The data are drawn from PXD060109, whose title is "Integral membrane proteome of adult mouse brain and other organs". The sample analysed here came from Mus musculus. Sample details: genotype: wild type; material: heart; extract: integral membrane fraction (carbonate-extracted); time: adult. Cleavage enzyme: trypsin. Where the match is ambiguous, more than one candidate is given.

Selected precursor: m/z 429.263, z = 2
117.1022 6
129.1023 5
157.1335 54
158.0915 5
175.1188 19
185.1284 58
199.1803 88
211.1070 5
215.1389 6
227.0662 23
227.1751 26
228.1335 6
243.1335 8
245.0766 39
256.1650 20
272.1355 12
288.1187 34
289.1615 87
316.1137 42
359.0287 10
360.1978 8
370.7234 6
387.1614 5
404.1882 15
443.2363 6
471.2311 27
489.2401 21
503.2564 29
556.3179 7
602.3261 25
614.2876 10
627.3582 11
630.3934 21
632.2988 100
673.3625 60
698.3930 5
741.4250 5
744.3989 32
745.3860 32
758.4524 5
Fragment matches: {"y1 +R": 175.1188, "y5": 630.3934, "y6 +Q": 758.4524, "b2 +VQ": 228.1335, "y1-NH3": 158.0915, "y6-NH3": 741.4250, "y6-H2O 2+": 370.7234, "b2-NH3": 211.1070}
Assignment: VQTQLLR
Match probability: 90%
Could also be: none found
Chemical formula: C37H68N12O11
Theoretical neutral mass: 856.5131 Da
Protein: Integrin alpha-IIb (Itga2b, Q9QUM0)
Residues: 977-983
Taxon: Mus musculus
Stretches of unproven order: T3-L6